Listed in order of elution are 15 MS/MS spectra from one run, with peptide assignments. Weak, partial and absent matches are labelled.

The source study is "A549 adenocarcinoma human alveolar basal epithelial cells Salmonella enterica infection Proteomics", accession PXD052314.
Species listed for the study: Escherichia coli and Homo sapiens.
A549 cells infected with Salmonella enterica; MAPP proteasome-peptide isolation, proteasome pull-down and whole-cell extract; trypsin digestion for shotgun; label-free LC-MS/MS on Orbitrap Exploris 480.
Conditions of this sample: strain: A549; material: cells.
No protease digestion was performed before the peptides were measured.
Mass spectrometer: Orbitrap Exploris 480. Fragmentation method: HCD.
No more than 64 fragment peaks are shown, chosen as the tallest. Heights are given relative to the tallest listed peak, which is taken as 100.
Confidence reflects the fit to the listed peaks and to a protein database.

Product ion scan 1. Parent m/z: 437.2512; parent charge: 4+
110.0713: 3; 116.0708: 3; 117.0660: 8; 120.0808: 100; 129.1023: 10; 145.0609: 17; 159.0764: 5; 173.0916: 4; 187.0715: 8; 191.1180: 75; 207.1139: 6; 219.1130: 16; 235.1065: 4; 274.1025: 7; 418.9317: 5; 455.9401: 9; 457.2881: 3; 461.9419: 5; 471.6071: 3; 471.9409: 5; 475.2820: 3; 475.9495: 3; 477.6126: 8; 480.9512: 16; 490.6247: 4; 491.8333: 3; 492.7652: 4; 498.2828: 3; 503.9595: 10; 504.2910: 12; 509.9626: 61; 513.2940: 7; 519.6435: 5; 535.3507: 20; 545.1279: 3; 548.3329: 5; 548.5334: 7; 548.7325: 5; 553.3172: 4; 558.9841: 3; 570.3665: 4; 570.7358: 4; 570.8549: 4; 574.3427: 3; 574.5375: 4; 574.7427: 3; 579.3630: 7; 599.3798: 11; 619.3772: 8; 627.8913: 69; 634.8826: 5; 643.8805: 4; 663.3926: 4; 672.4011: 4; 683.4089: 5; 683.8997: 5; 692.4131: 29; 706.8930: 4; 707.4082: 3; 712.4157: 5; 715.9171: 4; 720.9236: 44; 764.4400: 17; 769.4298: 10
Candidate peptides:
1. AFSGEGQSLRKKGRKP (confidence 0.99)
Assigned peaks: y1 = 116.07, y4 = 457.29, y8²⁺ = 491.83, y9²⁺ = 535.35, y10²⁺ = 599.38, y11²⁺ = 627.89, y11³⁺ = 418.93, y12²⁺ = 692.41, y12³⁺ = 461.94, y13²⁺ = 720.92, y13³⁺ = 480.95, y14²⁺ = 764.44, y14³⁺ = 509.96, y15³⁺ = 558.98, b2 = 219.11, y11-NH3²⁺ = 619.38, y12-H2O²⁺ = 683.41, y12-NH3²⁺ = 683.90, y13-NH3²⁺ = 712.42, a2 = 191.12, internal SG-CO = 117.07, internal SG = 145.06, internal GE-CO = 159.08, internal GE = 187.07, internal FS-CO = 207.11, internal FS = 235.11, internal SGE = 274.10, imm F = 120.08

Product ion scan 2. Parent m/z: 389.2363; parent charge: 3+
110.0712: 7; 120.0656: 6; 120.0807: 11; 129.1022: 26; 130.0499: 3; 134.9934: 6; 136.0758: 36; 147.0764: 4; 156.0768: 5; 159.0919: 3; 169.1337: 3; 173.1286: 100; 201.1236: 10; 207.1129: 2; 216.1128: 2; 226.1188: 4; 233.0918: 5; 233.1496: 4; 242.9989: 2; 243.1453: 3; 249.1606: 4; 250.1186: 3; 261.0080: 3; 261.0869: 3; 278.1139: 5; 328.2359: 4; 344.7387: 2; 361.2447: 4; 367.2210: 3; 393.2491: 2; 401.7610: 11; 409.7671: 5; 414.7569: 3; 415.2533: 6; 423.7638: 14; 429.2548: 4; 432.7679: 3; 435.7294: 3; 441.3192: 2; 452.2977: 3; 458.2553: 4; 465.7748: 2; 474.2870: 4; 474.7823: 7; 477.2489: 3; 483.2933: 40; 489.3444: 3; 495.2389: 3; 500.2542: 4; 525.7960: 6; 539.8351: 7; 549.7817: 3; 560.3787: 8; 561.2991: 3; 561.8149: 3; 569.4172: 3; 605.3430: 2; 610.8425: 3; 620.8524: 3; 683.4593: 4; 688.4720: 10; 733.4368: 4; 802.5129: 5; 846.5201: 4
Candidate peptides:
1. SLYNKAKKLT (confidence 0.99)
Assigned peaks: y1 = 120.07, y2 = 233.15, y3 = 361.24, y4 = 489.34, y5 = 560.38, y6 = 688.47, y6²⁺ = 344.74, y7 = 802.51, y7²⁺ = 401.76, y8²⁺ = 483.29, y9²⁺ = 539.84, b2 = 201.12, y7-NH3²⁺ = 393.25, y8-H2O²⁺ = 474.29, y8-NH3²⁺ = 474.78, a2 = 173.13, internal NK = 243.15, internal YN-CO = 250.12, internal YN = 278.11, internal KAK = 328.24, internal AKKL = 441.32, internal YNKA = 477.25, imm Y = 136.08

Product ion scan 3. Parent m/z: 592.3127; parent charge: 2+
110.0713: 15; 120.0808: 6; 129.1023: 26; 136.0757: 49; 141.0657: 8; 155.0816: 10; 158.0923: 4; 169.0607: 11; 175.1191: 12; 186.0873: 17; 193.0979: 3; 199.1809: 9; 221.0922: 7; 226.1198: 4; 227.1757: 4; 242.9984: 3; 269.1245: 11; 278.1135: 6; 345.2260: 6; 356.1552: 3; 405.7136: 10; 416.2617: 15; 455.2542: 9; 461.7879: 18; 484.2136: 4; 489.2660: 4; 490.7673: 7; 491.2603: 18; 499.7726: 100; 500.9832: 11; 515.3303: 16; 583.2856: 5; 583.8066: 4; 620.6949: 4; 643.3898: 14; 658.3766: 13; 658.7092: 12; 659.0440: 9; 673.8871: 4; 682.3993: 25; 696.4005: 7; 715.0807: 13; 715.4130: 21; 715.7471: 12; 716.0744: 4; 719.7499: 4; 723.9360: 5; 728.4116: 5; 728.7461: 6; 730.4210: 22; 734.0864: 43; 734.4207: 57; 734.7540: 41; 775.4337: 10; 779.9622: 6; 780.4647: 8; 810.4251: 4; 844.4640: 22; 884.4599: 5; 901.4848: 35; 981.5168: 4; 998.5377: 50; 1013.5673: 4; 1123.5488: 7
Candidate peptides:
1. ANPGNSQVARVA (confidence 0.99)
Assigned peaks: y3 = 345.23, y4 = 416.26, y5 = 515.33, y6 = 643.39, y7 = 730.42, y8 = 844.46, y9 = 901.48, y10 = 998.54, y10²⁺ = 499.77, b2 = 186.09, y9-NH3 = 884.46, y10-NH3 = 981.52, y10-H2O²⁺ = 490.77, y10-NH3²⁺ = 491.26, b2-NH3 = 169.06, a2 = 158.09, internal NPG = 269.12, internal PGNS = 356.16, internal PGNSQ = 484.21, internal PGNSQV = 583.29

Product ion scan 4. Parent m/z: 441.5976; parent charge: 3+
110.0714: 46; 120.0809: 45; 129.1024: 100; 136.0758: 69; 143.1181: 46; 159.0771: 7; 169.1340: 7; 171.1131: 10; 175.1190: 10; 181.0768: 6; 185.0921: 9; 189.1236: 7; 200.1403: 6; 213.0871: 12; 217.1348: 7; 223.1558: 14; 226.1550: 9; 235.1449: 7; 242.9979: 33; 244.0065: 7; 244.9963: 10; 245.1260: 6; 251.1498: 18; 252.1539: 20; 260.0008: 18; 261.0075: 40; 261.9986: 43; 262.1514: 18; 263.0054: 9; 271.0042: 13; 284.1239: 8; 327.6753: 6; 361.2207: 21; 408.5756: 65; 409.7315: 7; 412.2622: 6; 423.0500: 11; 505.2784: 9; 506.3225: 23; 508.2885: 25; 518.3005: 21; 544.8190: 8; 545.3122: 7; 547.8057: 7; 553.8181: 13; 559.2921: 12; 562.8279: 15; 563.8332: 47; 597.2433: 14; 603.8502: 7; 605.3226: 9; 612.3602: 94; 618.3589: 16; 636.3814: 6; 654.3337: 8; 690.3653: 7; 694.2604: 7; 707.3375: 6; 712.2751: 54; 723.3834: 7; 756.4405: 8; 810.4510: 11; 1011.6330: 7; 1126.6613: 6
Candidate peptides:
1. VPDALERKPKAV (confidence 0.90)
Assigned peaks: y2 = 189.12, y9 = 1011.63, y9²⁺ = 506.32, y10 = 1126.66, y10²⁺ = 563.83, y11²⁺ = 612.36, y11³⁺ = 408.58, y2-H2O = 171.11, y11-NH3²⁺ = 603.85, a2 = 169.13

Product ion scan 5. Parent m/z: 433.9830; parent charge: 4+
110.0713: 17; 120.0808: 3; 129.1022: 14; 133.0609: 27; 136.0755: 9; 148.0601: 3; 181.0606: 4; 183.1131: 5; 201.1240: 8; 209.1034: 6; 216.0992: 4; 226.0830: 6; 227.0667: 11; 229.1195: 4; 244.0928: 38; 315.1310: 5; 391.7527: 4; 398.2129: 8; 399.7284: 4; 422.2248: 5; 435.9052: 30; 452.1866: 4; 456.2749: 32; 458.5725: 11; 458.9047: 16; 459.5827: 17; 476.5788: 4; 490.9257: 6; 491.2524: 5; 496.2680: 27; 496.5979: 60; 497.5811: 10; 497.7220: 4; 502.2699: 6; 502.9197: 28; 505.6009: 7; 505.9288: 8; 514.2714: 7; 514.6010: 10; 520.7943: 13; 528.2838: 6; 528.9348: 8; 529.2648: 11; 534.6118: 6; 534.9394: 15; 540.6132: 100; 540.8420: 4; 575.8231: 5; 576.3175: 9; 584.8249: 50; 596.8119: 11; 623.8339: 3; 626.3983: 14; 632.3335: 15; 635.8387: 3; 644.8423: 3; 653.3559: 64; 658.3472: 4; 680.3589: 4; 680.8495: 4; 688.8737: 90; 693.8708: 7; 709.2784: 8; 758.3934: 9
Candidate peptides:
1. IDQAHQEERPIRQI (confidence 0.99)
Assigned peaks: y5 = 626.40, y6²⁺ = 391.75, y7²⁺ = 456.27, y8²⁺ = 520.79, y9²⁺ = 584.82, y10²⁺ = 653.36, y10³⁺ = 435.91, y11²⁺ = 688.87, y11³⁺ = 459.58, y12³⁺ = 502.27, y13³⁺ = 540.61, b2 = 229.12, b13³⁺ = 534.61, y9-H2O²⁺ = 575.82, y9-NH3²⁺ = 576.32, y10-NH3²⁺ = 644.84, y11-NH3²⁺ = 680.36, a2 = 201.12, internal AH = 209.10, internal DQ-CO = 216.10, internal DQ = 244.09, internal DQA = 315.13, internal DQAH = 452.19, imm H = 110.07

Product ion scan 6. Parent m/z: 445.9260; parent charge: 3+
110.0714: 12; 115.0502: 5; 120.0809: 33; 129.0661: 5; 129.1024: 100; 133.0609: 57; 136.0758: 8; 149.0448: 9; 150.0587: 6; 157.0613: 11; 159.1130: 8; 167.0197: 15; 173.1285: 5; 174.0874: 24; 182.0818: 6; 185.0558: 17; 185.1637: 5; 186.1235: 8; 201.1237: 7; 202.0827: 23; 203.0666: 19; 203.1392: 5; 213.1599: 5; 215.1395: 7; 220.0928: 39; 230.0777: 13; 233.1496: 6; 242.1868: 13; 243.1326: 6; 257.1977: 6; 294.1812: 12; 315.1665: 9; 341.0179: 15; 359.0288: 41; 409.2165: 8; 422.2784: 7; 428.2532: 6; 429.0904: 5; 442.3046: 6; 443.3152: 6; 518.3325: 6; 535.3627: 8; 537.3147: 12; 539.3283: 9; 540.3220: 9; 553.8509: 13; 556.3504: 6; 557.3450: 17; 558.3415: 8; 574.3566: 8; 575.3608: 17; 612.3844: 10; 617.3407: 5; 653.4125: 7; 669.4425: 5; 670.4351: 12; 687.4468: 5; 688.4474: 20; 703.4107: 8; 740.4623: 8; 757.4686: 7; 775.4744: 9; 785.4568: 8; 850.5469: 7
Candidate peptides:
1. DNAGKTTILKKF (confidence 0.90)
Assigned peaks: y2 = 294.18, y3 = 422.28, y4 = 535.36, y7 = 850.55, y9²⁺ = 518.33, y10²⁺ = 553.85, b2 = 230.08, a2 = 202.08, imm F = 120.08

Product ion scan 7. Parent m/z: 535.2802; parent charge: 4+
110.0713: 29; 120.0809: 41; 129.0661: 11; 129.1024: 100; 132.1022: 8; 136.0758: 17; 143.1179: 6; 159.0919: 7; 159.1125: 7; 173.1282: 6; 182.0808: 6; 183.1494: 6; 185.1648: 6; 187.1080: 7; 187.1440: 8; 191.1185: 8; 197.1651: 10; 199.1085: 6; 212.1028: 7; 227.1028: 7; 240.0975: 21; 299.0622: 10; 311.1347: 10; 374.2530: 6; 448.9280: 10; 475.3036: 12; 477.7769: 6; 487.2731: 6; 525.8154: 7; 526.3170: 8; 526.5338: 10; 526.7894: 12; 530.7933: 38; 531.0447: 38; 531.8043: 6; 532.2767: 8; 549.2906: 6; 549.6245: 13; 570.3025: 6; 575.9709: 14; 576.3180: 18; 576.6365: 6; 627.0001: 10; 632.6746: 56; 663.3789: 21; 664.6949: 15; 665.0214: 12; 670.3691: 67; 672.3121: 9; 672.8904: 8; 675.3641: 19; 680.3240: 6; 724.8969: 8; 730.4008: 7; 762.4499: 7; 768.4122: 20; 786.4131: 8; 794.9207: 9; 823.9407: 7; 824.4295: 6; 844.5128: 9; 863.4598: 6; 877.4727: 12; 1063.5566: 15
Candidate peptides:
1. QQAFQSVGTKWDVSTTKAR (confidence 0.99)
Assigned peaks: y3 = 374.25, y4 = 475.30, y6 = 663.38, y7 = 762.45, y8 = 877.47, y9 = 1063.56, y9²⁺ = 532.28, y12²⁺ = 675.36, y13²⁺ = 724.90, y14²⁺ = 768.41, y15-NH3²⁺ = 823.94, b2-NH3 = 240.10, b3-NH3 = 311.13, b6-H2O = 672.31, b12-NH3²⁺ = 680.32, imm F = 120.08, imm W = 159.09

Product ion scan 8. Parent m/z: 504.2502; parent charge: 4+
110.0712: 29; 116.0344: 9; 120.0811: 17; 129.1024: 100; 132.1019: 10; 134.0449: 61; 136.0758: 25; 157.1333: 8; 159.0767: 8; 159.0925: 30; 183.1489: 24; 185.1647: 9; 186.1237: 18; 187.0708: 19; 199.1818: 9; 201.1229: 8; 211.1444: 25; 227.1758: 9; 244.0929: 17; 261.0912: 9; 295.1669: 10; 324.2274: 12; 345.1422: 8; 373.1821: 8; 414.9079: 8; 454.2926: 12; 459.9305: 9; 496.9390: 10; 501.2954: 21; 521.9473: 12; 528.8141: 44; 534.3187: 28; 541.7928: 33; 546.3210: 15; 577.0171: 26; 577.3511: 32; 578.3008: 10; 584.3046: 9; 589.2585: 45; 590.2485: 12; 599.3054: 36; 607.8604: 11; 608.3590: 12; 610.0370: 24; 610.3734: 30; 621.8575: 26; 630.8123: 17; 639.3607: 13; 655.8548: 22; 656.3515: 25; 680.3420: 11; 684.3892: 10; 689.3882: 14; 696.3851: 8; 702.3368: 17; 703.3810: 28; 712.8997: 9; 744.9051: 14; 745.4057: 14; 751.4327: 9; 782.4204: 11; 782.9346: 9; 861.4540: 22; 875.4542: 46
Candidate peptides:
1. FRRKAFLHWYTGEGMD (confidence 0.90)
Assigned peaks: y1 = 134.04, b8²⁺ = 528.81, b9²⁺ = 621.86, b9³⁺ = 414.91, b10²⁺ = 703.38, b12²⁺ = 782.42, b12³⁺ = 521.95, b14²⁺ = 875.45, y1-H2O = 116.03, b11-H2O²⁺ = 744.91, b11-NH3²⁺ = 745.41, internal GEG = 244.09, internal TGEG = 345.14, imm H = 110.07, imm F = 120.08, imm Y = 136.08, imm W = 159.09

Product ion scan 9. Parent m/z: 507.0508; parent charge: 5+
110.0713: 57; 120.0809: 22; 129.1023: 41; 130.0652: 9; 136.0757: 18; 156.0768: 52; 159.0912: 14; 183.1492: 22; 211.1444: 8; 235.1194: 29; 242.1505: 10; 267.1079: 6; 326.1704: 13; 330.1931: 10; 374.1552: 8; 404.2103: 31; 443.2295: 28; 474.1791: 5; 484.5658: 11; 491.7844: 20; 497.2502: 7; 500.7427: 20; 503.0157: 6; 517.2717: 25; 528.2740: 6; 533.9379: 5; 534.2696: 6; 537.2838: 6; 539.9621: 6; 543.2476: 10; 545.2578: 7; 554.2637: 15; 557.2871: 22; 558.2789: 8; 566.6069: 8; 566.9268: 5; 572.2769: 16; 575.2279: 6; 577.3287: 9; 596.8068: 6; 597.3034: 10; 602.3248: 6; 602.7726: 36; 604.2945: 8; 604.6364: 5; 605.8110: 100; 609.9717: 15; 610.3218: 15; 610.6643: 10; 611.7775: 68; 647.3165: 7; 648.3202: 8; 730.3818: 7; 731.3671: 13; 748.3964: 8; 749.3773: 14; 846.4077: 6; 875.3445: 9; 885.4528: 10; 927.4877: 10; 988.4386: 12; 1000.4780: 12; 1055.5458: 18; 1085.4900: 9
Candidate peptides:
1. HPLGGWTKDDDVPLDWRMKQH (confidence 0.99)
Assigned peaks: y1 = 156.08, y6 = 885.45, y6²⁺ = 443.23, y7 = 1000.48, y7²⁺ = 500.74, y8²⁺ = 557.29, y9²⁺ = 605.81, y9³⁺ = 404.21, b2 = 235.12, b6 = 648.32, b7 = 749.38, b10²⁺ = 554.26, b11²⁺ = 611.78, y2-NH3 = 267.11, y9-H2O²⁺ = 596.81, y9-NH3²⁺ = 597.30, b3-H2O = 330.19, b7-H2O = 731.37, b10-H2O²⁺ = 545.26, b11-H2O²⁺ = 602.77, internal PL-CO = 183.15, internal PL = 211.14, internal PLD = 326.17, internal WRMK = 602.32, imm H = 110.07, imm W = 159.09

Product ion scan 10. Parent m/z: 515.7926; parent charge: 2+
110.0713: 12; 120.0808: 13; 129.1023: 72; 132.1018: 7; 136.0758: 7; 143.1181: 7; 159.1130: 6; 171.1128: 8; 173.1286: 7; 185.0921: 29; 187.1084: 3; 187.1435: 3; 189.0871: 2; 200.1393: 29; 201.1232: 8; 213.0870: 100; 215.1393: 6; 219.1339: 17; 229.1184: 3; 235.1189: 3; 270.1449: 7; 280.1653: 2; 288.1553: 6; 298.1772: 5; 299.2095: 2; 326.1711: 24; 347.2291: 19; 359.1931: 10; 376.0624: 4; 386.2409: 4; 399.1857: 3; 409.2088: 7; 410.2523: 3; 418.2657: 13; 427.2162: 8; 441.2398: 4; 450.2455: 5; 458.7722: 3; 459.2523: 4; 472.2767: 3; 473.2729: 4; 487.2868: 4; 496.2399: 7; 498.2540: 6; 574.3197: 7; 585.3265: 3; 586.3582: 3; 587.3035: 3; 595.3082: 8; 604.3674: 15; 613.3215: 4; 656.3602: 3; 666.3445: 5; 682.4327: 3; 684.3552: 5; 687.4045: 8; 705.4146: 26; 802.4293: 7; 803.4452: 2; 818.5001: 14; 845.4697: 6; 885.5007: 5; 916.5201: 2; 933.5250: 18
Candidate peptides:
1. PDITSVAKSL (confidence 0.99)
Assigned peaks: y1 = 132.10, y2 = 219.13, y3 = 347.23, y4 = 418.27, y6 = 604.37, y7 = 705.41, y8 = 818.50, y9 = 933.53, b2 = 213.09, b3 = 326.17, b4 = 427.22, b6 = 613.32, b7 = 684.36, b9²⁺ = 450.25, y2-H2O = 201.12, y6-H2O = 586.36, y7-H2O = 687.40, b4-H2O = 409.21, b5-H2O = 496.24, b6-H2O = 595.31, b7-H2O = 666.34, b9-H2O²⁺ = 441.24, a2 = 185.09, a3 = 298.18, a6 = 585.33, a7 = 656.36, internal VA-CO = 143.12, internal SV-CO = 159.11, internal VA = 171.11, internal SV = 187.11, internal IT-CO = 187.14, internal TS = 189.09, internal AK = 200.14, internal IT = 215.14, internal DI = 229.12, internal TSV-H2O = 270.14, internal TSV = 288.16, internal VAK = 299.21, internal TSVA = 359.19, internal SVAK = 386.24

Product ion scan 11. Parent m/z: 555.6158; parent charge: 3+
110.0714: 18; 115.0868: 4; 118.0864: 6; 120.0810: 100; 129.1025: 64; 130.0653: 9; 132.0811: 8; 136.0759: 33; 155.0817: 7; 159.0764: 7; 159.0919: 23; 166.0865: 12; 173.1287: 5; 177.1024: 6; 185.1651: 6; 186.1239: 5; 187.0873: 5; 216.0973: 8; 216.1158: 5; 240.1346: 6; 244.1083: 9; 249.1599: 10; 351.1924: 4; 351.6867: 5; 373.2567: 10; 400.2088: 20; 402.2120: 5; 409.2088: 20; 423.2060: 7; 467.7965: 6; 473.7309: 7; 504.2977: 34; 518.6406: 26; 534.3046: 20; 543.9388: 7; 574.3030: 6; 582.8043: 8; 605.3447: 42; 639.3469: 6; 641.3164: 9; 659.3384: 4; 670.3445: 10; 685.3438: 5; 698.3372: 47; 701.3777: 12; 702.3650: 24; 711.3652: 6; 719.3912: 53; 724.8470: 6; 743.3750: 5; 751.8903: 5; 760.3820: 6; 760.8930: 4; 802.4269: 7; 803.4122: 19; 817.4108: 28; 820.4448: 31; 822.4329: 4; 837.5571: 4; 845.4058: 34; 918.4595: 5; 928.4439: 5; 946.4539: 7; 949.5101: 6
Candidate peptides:
1. GWRPGSGFTNTMRVV (confidence 0.99)
Assigned peaks: y1 = 118.09, y3 = 373.26, y4 = 504.30, y5 = 605.34, y6 = 719.39, y13²⁺ = 711.37, b2 = 244.11, b3 = 400.21, b6 = 641.32, b7 = 698.34, b8 = 845.41, b8²⁺ = 423.21, b9 = 946.45, b9²⁺ = 473.73, b13²⁺ = 724.85, y6-H2O = 701.38, y6-NH3 = 702.37, y6-H2O²⁺ = 351.19, y6-NH3²⁺ = 351.69, y7-H2O = 802.43, y7-NH3 = 803.41, y7-NH3²⁺ = 402.21, b9-H2O = 928.44, a2 = 216.12, a7 = 670.34, a8 = 817.41, a9 = 918.46, internal PG = 155.08, internal TN = 216.10, imm F = 120.08, imm W = 159.09

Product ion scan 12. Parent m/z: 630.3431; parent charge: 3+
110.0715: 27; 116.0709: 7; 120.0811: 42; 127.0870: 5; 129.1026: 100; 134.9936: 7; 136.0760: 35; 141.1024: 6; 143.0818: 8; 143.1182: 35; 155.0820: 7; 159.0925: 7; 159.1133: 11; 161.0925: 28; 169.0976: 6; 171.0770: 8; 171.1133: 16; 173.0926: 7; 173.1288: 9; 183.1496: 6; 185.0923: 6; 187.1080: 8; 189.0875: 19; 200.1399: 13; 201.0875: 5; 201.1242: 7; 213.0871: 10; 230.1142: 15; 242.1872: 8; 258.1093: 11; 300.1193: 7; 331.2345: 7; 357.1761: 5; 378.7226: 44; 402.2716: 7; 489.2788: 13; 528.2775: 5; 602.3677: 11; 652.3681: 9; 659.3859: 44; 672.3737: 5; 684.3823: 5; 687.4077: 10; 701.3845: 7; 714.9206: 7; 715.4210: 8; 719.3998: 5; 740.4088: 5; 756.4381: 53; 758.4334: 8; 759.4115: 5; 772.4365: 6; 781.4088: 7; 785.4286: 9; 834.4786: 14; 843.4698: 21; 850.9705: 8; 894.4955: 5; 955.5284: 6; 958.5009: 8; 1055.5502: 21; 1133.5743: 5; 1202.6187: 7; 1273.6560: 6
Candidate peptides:
1. TSSVLKAFPDSPGLNRTV (confidence 0.99)
Assigned peaks: y4 = 489.28, y5 = 602.37, y6 = 659.39, y7 = 756.44, y7²⁺ = 378.72, y8 = 843.47, y9 = 958.50, y10 = 1055.55, y10²⁺ = 528.28, y11 = 1202.62, y12 = 1273.66, y13²⁺ = 701.38, y16²⁺ = 850.97, y17²⁺ = 894.50, b2 = 189.09, b7 = 687.41, b8 = 834.48, b11 = 1133.57, y2-H2O = 201.12, b2-H2O = 171.08, b3-H2O = 258.11, b4-H2O = 357.18, a2 = 161.09, internal PG-CO = 127.09, internal GL-CO = 143.12, internal PG = 155.08, internal SV-CO = 159.11, internal SV-H2O = 169.10, internal GL = 171.11, internal SP = 185.09, internal SV = 187.11, internal KA = 200.14, internal PD = 213.09, internal LK = 242.19, internal PDS = 300.12, imm F = 120.08

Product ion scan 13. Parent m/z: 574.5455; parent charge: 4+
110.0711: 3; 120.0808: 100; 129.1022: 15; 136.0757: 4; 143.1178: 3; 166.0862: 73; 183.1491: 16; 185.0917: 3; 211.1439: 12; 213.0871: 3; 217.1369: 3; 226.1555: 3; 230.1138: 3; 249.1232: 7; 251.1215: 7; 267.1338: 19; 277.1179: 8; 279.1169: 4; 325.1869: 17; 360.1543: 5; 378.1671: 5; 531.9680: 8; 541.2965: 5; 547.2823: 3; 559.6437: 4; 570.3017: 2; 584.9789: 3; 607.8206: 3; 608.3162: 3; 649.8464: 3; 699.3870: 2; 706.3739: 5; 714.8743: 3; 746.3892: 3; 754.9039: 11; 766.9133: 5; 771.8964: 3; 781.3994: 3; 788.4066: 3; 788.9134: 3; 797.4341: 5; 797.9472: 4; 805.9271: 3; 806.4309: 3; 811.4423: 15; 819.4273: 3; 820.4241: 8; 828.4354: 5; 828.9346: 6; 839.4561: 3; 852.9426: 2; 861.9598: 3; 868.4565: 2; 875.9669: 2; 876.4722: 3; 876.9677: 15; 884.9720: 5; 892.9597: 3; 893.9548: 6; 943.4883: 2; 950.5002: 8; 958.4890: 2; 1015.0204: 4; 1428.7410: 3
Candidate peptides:
1. PLNPKANREKMTQIMFETF (confidence 0.90)
Assigned peaks: y1 = 166.09, y2 = 267.13, b2 = 211.14, b3 = 325.19, b13²⁺ = 754.90, b14²⁺ = 811.44, b14³⁺ = 541.30, b15²⁺ = 876.97, b15³⁺ = 584.98, b16²⁺ = 950.50, b17²⁺ = 1015.02, y2-H2O = 249.12, y3-H2O = 378.17, b13-NH3²⁺ = 746.39, b15-NH3²⁺ = 868.46, a2 = 183.15, internal PK = 226.16, internal TQ = 230.11, internal MF-CO = 251.12, internal FE = 277.12, internal MF = 279.12, imm F = 120.08

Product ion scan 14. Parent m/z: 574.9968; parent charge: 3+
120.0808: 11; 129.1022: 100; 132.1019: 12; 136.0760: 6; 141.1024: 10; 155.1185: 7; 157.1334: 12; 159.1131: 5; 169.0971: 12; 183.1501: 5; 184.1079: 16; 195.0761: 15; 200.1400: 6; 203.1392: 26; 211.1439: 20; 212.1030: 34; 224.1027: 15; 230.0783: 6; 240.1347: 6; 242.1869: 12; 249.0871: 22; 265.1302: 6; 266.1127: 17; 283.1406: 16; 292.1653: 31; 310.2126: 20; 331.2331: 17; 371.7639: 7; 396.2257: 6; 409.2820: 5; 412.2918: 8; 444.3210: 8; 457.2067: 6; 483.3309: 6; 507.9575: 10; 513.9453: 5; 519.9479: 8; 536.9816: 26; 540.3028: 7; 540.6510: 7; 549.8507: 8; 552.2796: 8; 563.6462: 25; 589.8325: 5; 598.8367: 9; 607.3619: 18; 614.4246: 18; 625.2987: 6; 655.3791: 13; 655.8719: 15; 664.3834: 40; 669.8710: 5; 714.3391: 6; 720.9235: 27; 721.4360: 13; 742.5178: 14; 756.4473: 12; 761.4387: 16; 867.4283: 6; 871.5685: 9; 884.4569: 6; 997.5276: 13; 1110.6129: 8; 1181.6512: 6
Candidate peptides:
1. NPALNDNLEKGLLKAL (confidence 0.99)
Assigned peaks: y1 = 132.10, y2 = 203.14, y3 = 331.23, y4 = 444.32, y6 = 614.42, y7 = 742.52, y7²⁺ = 371.76, y8 = 871.57, y10²⁺ = 549.85, y11²⁺ = 607.36, y12²⁺ = 664.38, y13²⁺ = 720.92, y14²⁺ = 756.45, y15³⁺ = 536.98, b2 = 212.10, b3 = 283.14, b4 = 396.23, b6 = 625.30, y12-H2O²⁺ = 655.38, y12-NH3²⁺ = 655.87, b2-NH3 = 195.08, b3-H2O = 265.13, b3-NH3 = 266.11, a2 = 184.11, internal PA-CO = 141.10, internal PA = 169.10, internal KA = 200.14, internal ND = 230.08, internal LK = 242.19, internal KGLL = 412.29, internal LNDN = 457.21

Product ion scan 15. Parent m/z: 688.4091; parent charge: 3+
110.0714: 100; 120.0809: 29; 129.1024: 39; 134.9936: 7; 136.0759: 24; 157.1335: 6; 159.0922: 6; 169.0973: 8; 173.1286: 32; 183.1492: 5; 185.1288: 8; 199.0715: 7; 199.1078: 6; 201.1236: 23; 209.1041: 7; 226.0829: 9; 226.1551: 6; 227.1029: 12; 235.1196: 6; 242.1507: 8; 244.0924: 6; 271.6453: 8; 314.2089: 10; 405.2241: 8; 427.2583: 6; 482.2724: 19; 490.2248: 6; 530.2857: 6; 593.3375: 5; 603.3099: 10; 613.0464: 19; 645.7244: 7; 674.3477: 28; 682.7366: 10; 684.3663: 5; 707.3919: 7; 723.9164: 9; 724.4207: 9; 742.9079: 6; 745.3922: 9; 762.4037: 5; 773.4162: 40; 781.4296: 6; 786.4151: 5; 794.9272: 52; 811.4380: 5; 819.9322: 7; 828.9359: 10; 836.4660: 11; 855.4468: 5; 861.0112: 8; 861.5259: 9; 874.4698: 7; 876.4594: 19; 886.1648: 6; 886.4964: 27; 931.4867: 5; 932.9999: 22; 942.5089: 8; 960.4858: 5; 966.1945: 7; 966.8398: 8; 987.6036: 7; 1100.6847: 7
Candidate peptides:
1. PEVPLRRDLPLLLFRTQ (confidence 0.60)
Assigned peaks: y8 = 987.60, y9 = 1100.68, y15³⁺ = 613.05, b2 = 227.10, b8²⁺ = 482.27, y14-NH3²⁺ = 861.01, a2 = 199.11, precursor-NH3³⁺ = 682.74, imm F = 120.08
Likely also present: ENPKFRILTEAEIDAHLVALAERD/4 at m/z 688.37, with b2 = 244.09, y4 = 490.22, y5 = 603.31, y6 = 674.35, y7 = 773.42, y8 = 886.50